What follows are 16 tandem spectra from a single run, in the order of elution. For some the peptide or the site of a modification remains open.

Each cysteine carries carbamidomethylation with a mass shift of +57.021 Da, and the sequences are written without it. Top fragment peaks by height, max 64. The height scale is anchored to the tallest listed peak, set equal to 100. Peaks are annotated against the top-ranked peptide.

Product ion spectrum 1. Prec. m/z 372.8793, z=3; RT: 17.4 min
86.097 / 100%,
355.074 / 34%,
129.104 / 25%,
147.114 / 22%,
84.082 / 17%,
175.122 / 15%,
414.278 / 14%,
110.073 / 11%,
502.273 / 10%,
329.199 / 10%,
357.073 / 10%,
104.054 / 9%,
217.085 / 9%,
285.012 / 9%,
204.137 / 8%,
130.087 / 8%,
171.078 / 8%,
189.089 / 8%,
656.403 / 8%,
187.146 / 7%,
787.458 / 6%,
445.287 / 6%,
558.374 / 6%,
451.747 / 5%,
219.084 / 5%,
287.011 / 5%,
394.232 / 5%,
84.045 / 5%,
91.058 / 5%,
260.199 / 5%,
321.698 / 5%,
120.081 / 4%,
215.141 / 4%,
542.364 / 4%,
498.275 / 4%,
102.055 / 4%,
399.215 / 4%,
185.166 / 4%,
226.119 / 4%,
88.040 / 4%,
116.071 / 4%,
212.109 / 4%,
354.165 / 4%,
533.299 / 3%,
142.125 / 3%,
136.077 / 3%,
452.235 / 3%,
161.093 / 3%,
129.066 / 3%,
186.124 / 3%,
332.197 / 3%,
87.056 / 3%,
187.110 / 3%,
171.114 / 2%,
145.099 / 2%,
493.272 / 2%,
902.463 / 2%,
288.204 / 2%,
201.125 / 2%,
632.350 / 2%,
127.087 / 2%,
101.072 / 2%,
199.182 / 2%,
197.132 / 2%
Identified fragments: none made
ID: unidentified

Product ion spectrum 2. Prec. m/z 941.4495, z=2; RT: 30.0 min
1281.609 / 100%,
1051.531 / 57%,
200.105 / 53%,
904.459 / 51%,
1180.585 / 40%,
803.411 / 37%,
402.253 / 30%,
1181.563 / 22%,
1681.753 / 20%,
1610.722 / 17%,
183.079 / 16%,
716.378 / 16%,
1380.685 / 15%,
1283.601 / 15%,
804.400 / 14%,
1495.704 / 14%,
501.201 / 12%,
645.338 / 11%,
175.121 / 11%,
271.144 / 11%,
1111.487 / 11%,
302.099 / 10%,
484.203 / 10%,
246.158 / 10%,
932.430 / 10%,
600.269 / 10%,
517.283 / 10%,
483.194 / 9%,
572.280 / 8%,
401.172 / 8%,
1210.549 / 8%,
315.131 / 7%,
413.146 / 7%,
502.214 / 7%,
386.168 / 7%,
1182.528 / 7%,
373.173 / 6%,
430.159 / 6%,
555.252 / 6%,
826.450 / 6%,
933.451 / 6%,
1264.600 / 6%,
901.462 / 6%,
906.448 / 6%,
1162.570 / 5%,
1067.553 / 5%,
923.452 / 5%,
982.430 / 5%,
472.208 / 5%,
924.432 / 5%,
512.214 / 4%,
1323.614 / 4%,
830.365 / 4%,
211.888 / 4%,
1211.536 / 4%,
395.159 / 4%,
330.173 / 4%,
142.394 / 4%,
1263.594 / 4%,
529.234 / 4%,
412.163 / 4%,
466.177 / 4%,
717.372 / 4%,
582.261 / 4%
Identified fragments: none made
ID: not identified

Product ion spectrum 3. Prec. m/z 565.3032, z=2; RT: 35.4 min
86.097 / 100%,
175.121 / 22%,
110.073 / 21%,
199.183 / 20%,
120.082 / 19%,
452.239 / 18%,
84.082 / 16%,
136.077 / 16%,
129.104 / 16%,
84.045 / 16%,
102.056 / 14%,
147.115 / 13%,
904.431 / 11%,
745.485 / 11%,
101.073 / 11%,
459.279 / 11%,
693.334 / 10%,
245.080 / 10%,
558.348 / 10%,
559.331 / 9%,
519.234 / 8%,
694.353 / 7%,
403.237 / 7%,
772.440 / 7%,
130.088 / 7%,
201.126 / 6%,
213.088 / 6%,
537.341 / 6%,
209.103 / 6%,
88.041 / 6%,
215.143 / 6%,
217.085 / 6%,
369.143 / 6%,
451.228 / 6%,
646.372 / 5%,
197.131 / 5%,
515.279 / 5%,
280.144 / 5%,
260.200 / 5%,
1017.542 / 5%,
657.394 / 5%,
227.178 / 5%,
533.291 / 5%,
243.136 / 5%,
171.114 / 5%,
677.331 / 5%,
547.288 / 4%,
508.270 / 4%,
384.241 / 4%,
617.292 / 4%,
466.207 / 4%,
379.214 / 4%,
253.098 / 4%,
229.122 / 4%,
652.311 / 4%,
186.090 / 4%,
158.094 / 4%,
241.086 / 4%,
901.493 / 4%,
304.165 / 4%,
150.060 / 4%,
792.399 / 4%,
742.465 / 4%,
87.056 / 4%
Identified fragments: none made
ID: no reliable match

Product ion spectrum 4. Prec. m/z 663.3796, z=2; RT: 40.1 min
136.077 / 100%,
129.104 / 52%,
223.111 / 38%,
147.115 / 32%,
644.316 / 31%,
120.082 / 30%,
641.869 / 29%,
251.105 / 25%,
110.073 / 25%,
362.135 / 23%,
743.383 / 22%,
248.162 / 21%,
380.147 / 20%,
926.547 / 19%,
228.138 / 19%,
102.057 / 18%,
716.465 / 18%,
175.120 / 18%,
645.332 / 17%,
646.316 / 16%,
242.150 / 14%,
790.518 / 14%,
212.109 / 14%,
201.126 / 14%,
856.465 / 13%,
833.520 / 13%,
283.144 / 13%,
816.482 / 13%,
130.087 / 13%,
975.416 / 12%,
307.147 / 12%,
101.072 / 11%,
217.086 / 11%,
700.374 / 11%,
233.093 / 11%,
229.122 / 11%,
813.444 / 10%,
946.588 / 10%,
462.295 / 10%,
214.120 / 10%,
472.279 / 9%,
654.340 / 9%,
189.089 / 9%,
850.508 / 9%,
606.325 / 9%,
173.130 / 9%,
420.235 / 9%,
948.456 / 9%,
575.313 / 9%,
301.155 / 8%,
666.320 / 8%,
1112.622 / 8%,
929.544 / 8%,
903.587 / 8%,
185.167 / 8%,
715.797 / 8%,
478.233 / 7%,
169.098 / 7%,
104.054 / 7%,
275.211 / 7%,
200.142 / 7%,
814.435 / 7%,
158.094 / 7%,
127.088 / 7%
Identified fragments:
y1 +K 147.115
y7 833.520
y8 +L 946.588
b2 +TD 217.086
b3 +Y 380.147
y1-H2O 129.104
y1-NH3 130.087
y7-NH3 816.482
b3-H2O 362.135
a2 189.089
imm. E 102.057
imm. Y 136.077
ID: TDYLTKSLKEK (prob. 55%)

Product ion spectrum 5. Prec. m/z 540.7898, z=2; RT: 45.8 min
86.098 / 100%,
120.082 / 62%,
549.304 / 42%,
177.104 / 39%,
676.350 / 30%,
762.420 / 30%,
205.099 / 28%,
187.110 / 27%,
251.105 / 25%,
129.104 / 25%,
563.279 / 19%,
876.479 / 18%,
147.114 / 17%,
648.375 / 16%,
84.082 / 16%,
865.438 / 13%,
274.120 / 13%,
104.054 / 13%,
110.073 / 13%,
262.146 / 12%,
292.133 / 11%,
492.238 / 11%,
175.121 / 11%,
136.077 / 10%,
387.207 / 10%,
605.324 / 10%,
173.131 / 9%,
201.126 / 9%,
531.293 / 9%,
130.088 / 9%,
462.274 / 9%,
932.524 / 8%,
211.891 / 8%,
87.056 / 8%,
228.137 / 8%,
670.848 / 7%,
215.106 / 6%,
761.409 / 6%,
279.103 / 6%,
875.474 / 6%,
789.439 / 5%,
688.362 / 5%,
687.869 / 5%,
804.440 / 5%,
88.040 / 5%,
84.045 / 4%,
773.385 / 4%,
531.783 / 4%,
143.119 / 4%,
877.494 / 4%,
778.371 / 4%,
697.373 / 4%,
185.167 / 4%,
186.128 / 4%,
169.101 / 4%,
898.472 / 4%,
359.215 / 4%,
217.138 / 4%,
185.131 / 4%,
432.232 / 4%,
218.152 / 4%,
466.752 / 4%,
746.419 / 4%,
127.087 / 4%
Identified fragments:
y1 +K 147.114
y2 +D 262.146
y4 +TE 492.238
y5 +A 563.279
y6 +L 676.350
y7 +L 789.439
y8 +S 876.479
b2 +GF 205.099
b3 +S 292.133
y1-H2O 129.104
y1-NH3 130.088
b3-H2O 274.120
b4-H2O 387.207
a2 177.104
parent-H2O^2+ 531.783
internal-SL-CO 173.131
internal-LA 185.131
internal-SL 201.126
imm. E-H2O 84.045
imm. K-NH3 84.082
imm. L/I 86.098
imm. D 88.040
imm. F 120.082
ID: GFSLLATEDK (prob. 90%)
Mass error: +14.0 ppm
Bond coverage: 7 of 9
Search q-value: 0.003
Order not fixed by the main ion series: G1-F2, T7-E8

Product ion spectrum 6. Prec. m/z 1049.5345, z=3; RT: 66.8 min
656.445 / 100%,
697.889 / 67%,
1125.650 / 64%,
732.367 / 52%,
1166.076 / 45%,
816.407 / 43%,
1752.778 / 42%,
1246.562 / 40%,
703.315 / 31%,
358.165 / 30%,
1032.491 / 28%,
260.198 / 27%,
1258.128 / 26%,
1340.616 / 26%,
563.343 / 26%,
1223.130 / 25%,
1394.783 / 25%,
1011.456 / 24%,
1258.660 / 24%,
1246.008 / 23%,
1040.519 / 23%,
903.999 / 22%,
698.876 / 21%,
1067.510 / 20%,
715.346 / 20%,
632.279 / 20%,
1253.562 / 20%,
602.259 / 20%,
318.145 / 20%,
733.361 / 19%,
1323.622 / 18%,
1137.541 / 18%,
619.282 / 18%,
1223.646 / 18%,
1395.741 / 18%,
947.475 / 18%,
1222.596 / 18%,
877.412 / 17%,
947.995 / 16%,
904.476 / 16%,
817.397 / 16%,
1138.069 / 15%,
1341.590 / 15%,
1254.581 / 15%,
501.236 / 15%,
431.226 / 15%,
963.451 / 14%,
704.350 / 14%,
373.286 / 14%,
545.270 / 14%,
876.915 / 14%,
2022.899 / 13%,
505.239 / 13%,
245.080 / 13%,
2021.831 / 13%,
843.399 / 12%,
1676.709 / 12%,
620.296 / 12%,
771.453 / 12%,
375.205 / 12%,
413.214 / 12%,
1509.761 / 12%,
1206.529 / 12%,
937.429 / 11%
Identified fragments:
y2 +IK 260.198
y3 +L 373.286
y6 +PSV 656.445
y7 +D 771.453
y10 +PEK 1125.650
y10^2+ 563.343
y13 +GPD 1394.783
y13^2+ 697.889
y14 +D 1509.761
y17^2+ +PSL 903.999
y19^2+ +WS 1040.519
y22^2+ +GGH 1166.076
y24^2+ +AI 1258.128
b5 501.236
b6 +M 632.279
b7 +A 703.315
b8 +I 816.407
b11 +GGH 1067.510
b12 +W 1253.562
b13 +S 1340.616
b17 1752.778
b17^2+ 876.915
b20^2+ +GPD 1011.456
y11-NH3 1223.646
internal-DE 245.080
b17^2+ isotope 877.412
ID: GKDEAMAIGGHWSPSLDGPDPEKDPSVLIK (prob. 90%)
Mass error: +13.5 ppm
Bond coverage: 14 of 29
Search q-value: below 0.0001
Order not fixed by the main ion series: G1-A5, G9-H11, P14-L16, G18-D20, P21-K23, P25-V27, I29-K30

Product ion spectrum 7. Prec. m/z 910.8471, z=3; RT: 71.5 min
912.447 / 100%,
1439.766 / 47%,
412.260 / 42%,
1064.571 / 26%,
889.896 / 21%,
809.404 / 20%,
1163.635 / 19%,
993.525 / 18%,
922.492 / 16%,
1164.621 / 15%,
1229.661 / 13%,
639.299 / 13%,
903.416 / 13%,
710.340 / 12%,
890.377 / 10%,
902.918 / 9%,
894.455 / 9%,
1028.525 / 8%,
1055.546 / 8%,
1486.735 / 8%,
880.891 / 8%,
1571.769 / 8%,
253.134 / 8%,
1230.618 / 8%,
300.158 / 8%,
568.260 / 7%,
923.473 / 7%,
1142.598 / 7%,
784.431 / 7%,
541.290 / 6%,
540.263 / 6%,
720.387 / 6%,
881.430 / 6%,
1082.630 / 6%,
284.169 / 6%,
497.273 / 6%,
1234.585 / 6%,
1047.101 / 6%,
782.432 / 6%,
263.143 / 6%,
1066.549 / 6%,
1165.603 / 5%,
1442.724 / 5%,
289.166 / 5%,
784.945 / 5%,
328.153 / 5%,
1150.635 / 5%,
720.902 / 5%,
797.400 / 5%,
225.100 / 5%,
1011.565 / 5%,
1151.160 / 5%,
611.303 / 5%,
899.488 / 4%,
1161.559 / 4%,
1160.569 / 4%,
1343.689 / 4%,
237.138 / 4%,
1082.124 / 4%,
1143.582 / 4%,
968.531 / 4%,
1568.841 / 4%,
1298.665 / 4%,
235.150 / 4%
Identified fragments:
y4 412.260
y5 +E 541.290
y7 +LQ 782.432
y9 +SV 968.531
y11 +SS 1142.598
y12 +S 1229.661
y14 +PL 1439.766
y14^2+ 720.387
y15^2+ +K 784.431
y22^2+ 1082.124
y23^2+ +H 1150.635
b3 +AVE 300.158
b5 +MH 568.260
b6 +A 639.299
b7 +A 710.340
b8 +V 809.404
b9 +I 922.492
b10 +A 993.525
b10^2+ 497.273
b11 +A 1064.571
b12 +V 1163.635
a5 540.263
a6 611.303
y22^2+ isotope 1082.630
ID: AVEMHAAVIAAVKPLSSSSVLQEPPAK (prob. 99%)
Mass error: +15.0 ppm
Bond coverage: 17 of 26
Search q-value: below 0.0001
Order not fixed by the main ion series: A1-E3, P14-L15, S19-V20, L21-Q22, P24-K27

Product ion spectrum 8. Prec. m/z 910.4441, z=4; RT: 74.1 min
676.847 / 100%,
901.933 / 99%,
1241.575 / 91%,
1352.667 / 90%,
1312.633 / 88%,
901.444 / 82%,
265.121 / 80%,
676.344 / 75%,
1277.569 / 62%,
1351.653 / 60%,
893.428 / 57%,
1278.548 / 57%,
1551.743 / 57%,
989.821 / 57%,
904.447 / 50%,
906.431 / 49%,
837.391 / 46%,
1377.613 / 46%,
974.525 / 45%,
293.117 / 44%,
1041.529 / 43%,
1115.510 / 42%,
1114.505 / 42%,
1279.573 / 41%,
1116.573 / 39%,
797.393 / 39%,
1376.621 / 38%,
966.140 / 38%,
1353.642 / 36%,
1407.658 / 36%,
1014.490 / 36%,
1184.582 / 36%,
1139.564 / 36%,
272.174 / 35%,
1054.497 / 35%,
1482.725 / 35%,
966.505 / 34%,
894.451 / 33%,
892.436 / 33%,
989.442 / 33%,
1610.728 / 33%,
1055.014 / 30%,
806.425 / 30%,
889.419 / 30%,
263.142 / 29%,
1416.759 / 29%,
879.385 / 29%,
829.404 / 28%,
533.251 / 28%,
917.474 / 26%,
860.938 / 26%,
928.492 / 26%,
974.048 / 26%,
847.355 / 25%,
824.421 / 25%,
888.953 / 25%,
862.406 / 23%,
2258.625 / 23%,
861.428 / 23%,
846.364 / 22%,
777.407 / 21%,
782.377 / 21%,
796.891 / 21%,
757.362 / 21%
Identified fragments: none made
ID: no peptide assigned

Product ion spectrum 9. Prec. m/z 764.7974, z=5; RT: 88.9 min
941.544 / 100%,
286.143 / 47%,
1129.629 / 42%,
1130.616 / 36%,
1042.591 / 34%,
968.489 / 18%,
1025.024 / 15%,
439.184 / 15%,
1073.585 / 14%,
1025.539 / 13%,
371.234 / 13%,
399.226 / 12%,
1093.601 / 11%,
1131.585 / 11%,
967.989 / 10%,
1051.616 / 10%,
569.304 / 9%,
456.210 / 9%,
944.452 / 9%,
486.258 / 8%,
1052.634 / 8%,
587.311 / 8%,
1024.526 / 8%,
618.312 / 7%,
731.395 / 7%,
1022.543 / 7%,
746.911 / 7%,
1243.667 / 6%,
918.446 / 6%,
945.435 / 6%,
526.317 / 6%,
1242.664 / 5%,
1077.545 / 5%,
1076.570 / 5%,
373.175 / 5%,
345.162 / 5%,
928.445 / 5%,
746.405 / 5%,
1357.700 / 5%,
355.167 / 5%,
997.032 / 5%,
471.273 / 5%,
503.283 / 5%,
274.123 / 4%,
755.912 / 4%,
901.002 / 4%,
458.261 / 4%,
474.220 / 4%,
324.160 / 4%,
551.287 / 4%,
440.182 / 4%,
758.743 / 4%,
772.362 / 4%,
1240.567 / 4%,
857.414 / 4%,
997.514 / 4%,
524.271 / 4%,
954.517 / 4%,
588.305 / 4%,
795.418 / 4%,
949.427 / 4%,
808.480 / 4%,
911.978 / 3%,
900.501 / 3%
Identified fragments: none made
ID: no peptide assigned

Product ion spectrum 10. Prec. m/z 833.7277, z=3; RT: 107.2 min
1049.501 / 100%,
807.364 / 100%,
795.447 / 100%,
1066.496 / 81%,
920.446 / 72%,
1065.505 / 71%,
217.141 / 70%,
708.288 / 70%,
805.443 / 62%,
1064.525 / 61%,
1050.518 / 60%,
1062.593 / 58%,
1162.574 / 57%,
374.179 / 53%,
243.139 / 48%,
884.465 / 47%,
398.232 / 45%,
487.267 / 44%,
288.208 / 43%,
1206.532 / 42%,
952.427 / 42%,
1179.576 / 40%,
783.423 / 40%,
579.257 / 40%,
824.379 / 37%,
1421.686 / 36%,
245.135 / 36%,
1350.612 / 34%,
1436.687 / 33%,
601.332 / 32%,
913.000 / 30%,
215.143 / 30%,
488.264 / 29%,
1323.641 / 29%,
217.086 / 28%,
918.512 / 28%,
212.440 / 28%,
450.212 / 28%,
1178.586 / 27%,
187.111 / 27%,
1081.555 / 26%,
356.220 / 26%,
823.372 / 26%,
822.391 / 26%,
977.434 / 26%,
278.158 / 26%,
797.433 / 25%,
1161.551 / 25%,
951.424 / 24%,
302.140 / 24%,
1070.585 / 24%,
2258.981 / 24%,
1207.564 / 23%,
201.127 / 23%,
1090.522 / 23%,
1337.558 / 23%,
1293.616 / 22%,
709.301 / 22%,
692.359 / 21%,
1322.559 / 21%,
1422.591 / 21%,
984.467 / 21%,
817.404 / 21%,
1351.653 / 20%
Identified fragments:
y2 +MK 278.158
y4 +GD 450.212
y5 +E 579.257
y6 +E 708.288
y7 +V 807.364
y8 +I 920.446
y9 +E 1049.501
y10 +I 1162.574
y11 +M 1293.616
y12 +G 1350.612
b2 +SV 187.111
b3 +D 302.140
b11 1206.532
b12 +M 1337.558
y19-H2O^2+ 1090.522
internal-IEI 356.220
internal-MIE 374.179
ID: SVDPTQTEYQGMIEIVEEGDMK (prob. 90%)
Mass error: +16.8 ppm
Bond coverage: 12 of 21
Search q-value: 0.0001
Order not fixed by the main ion series: S1-V2, P4-Q10, G19-D20, M21-K22

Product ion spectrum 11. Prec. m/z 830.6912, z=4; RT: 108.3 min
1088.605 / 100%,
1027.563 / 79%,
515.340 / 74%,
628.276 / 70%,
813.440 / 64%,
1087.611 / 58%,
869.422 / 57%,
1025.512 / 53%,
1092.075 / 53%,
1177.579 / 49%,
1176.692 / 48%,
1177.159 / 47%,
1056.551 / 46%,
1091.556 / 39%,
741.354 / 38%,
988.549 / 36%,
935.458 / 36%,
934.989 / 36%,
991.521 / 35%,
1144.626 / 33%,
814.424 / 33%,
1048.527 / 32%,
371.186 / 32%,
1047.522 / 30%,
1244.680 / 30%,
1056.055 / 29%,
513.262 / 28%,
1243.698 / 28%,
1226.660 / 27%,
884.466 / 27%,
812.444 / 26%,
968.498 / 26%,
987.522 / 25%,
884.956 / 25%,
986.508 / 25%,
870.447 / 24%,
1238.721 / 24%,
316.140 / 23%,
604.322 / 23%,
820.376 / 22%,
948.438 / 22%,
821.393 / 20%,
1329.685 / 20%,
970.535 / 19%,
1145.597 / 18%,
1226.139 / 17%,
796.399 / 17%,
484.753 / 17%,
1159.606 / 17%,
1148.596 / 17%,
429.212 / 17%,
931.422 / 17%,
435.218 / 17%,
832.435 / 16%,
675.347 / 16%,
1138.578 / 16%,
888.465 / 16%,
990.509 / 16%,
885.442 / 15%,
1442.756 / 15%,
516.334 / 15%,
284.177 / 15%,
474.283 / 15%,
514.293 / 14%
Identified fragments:
y2 +HK 284.177
y8 970.535
y10 +SS 1144.626
y11 +V 1243.698
y16^2+ 884.466
y17^2+ +T 934.989
y18^2+ +L 991.521
y19^2+ +E 1056.055
y20^2+ +A 1091.556
y23^2+ +VGL 1226.139
b6 628.276
b7 +I 741.354
b7^2+ 371.186
b8 +Q 869.422
b8^2+ 435.218
b9 +V 968.498
b9^2+ 484.753
b10 +G 1025.512
b10^2+ 513.262
b11 +L 1138.578
y11-NH3 1226.660
y15-NH3^2+ 832.435
y19-NH3^2+ 1047.522
y19^2+ isotope 1056.551
ID: HTSTSNIQVGLAELTSVSNHVSSPFELSIHK (prob. 90%)
Mass error: +15.4 ppm
Bond coverage: 14 of 30
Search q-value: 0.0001
Order not fixed by the main ion series: H1-N6, S16-H20, P24-I29, H30-K31

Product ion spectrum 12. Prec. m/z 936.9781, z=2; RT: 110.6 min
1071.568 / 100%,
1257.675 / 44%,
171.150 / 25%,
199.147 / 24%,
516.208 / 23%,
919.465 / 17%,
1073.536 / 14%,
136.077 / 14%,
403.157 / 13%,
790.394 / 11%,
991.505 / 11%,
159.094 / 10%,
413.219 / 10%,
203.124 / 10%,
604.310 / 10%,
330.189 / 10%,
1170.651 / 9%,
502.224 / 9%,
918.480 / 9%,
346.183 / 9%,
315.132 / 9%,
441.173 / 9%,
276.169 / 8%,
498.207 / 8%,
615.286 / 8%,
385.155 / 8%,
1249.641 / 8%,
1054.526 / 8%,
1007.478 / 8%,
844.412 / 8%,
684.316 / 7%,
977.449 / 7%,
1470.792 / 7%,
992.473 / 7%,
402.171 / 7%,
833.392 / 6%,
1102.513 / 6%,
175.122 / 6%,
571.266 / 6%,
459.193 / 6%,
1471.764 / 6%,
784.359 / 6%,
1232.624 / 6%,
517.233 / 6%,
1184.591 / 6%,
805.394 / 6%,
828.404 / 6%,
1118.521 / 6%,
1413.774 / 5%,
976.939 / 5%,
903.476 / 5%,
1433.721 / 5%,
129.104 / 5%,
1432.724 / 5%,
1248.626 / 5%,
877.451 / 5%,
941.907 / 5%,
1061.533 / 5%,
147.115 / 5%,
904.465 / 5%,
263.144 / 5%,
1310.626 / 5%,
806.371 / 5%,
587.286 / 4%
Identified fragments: none made
ID: unidentified

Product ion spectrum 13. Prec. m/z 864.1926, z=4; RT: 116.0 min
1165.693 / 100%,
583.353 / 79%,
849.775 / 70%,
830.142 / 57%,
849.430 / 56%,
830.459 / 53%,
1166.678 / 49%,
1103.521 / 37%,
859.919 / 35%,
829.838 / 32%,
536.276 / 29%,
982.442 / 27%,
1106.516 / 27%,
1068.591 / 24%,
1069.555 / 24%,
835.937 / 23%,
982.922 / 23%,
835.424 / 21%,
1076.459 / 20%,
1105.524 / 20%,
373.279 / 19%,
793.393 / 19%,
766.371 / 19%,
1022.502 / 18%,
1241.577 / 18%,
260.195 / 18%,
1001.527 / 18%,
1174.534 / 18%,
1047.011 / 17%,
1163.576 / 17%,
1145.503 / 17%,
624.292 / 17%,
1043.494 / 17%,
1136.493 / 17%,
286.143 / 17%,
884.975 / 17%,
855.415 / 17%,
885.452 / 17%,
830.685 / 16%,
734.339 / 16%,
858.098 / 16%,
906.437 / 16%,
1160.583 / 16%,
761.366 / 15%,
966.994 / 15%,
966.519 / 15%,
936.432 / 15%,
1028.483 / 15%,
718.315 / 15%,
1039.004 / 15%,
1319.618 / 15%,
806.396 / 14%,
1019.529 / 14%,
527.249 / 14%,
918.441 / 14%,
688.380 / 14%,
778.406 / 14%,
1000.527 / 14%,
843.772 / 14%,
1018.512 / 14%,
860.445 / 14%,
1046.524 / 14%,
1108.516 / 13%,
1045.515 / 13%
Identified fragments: none made
ID: unknown

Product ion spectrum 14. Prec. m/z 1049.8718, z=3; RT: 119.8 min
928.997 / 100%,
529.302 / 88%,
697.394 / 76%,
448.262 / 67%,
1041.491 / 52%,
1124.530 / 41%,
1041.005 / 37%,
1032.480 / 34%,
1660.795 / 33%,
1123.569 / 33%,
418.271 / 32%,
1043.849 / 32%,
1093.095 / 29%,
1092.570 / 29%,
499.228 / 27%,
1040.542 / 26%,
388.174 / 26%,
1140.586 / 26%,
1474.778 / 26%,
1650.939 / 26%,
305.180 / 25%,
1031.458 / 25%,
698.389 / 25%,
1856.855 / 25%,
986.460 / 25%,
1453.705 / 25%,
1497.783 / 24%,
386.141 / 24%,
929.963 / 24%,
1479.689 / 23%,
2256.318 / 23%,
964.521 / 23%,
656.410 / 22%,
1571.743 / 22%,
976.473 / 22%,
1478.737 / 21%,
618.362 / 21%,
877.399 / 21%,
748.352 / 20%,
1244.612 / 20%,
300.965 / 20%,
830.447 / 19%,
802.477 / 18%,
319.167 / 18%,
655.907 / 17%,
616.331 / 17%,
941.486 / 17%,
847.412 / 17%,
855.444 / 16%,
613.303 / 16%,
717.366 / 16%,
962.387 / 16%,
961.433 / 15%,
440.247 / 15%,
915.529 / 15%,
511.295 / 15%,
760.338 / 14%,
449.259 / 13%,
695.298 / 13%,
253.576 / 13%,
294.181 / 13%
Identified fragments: none made
ID: no peptide assigned

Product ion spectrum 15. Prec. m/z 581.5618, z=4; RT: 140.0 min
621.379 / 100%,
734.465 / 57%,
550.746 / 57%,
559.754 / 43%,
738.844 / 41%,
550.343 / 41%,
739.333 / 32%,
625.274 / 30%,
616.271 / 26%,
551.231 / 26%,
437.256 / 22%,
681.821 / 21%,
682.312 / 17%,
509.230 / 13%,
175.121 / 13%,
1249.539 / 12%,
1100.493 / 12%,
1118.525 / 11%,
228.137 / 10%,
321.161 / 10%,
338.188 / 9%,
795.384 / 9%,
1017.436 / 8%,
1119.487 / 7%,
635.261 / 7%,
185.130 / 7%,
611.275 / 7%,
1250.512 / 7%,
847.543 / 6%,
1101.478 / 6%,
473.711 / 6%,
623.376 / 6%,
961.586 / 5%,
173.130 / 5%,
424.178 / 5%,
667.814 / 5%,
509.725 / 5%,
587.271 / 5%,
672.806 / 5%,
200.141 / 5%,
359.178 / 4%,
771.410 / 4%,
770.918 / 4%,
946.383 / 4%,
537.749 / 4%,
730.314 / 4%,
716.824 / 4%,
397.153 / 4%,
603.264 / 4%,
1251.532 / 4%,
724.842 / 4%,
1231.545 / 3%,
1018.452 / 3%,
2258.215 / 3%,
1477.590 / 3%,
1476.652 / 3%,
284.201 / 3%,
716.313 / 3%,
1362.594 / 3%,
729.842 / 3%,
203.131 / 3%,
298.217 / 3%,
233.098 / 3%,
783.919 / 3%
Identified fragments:
y1 +R 175.121
y2 +Y 338.188
y3 +V 437.256
y4 +L 550.343
y5 +A 621.379
y6 +L 734.465
y7 +I 847.543
y8 +N 961.586
b6 635.261
b8^2+ +PD 424.178
b9^2+ +V 473.711
b10 +A 1017.436
b10^2+ 509.230
b11^2+ +T 559.754
b12 +M 1249.539
b12^2+ 625.274
b13^2+ +L 681.821
b14 +N 1476.652
b14^2+ 738.844
b15^2+ +I 795.384
y2-NH3 321.161
b11-H2O 1100.493
b11-H2O^2+ 550.746
b12-H2O 1231.545
b12-H2O^2+ 616.271
b13-H2O^2+ 672.806
b14-H2O^2+ 729.842
b14-NH3^2+ 730.314
internal-LA 185.130
internal-LN-CO 200.141
internal-LN 228.137
internal-TM 233.098
internal-ALV 284.201
internal-ILA 298.217
internal-MLN 359.178
internal-SGHD 397.153
ID: TSGHDHPDVATMLNILALVYR (prob. 99%)
Mass error: +16.8 ppm
Bond coverage: 14 of 20
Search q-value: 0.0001
Order not fixed by the main ion series: T1-H6, P7-D8

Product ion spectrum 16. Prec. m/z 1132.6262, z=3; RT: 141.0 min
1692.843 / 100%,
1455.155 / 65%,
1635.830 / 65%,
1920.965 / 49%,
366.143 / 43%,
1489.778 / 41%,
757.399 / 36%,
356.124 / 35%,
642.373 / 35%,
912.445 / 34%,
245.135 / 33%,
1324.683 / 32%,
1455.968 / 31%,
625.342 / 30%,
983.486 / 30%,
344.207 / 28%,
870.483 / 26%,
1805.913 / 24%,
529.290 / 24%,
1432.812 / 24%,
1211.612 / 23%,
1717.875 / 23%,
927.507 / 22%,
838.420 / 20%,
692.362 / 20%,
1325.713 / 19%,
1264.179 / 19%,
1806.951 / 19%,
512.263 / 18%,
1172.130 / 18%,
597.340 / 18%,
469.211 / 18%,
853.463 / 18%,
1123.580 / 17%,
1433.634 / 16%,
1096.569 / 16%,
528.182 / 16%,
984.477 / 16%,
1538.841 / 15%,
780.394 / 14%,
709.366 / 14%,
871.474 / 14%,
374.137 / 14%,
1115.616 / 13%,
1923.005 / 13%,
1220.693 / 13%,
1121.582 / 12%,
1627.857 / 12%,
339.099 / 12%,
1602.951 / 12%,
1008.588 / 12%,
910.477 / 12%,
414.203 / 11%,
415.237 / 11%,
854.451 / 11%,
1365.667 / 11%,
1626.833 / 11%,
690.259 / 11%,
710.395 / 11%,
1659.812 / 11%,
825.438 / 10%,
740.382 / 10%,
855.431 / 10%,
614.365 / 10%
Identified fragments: none made
ID: no confident match

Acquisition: Species: Homo sapiens. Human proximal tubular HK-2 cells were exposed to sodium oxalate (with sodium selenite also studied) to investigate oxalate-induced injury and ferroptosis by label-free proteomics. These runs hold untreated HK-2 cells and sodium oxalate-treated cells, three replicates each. Experimental condition: strain: HK-2; material: cells; treatment: sodium oxalate. Proteins were subjected to digestion with trypsin. MS/MS on Q Exactive, fragmentation by HCD.